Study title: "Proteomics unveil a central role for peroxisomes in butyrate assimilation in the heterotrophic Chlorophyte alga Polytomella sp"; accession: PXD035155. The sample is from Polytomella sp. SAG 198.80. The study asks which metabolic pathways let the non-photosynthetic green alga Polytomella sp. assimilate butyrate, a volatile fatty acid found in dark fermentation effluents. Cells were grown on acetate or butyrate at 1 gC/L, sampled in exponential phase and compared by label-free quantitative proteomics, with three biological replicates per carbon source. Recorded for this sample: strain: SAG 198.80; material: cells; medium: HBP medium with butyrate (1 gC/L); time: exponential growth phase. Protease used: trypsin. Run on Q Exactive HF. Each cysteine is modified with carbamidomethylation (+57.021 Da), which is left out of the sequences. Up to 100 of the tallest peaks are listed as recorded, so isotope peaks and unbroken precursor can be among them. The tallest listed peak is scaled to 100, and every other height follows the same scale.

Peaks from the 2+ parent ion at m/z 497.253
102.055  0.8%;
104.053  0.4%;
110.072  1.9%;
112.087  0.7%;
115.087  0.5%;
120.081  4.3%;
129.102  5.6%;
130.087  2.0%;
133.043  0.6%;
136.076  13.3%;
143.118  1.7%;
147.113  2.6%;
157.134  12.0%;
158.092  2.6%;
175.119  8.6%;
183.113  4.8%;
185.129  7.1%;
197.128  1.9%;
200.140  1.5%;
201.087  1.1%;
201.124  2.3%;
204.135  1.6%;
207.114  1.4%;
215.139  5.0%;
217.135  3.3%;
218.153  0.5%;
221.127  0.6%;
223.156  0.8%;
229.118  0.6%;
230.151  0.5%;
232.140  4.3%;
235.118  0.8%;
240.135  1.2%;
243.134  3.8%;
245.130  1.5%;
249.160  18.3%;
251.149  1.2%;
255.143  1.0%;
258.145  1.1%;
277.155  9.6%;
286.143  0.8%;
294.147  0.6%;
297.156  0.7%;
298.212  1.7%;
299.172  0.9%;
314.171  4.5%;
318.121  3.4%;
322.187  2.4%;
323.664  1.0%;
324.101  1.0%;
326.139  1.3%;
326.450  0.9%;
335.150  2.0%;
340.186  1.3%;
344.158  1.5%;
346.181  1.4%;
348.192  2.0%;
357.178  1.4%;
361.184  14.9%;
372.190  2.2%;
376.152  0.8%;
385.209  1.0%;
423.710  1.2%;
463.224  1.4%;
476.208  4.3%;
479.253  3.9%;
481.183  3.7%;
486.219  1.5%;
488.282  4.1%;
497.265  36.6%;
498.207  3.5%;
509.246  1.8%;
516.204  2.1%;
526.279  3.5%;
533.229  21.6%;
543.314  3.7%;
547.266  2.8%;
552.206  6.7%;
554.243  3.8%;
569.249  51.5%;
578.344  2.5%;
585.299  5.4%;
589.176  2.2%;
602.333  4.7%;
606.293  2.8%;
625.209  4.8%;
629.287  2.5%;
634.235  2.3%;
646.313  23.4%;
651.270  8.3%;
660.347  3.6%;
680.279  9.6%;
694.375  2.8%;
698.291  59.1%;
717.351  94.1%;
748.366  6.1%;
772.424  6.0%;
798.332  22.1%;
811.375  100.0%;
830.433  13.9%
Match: YLALGDEGR
Match probability: 99%
PTMs: none | Molecular formula: C43H68N12O15 | Calculated monoisotopic mass: 992.4927 Da | Intensity explained: 34% | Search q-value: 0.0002 | Protein: Uncharacterized protein (PPAR00522_LOCUS2389, A0A7S0YAM1) | Residues the ladder does not order: none
Ions assigned: y1 = 175.119 | y2 = 232.140 | y3 = 361.184 | y4 = 476.208 | y5 = 533.229 | y6 = 646.313 | y6++ = 323.664 | y7 = 717.351 | y8 = 830.433 | b2 = 277.155 | b3 = 348.192 | y1-NH3 = 158.092 | y3-NH3 = 344.158 | y5-NH3 = 516.204 | y6-NH3 = 629.287 | a2 = 249.160 | int. LAL = 298.212 | int. ALGD = 357.178 | imm. E = 102.055 | imm. R-NH3 = 112.087 | imm. Y = 136.076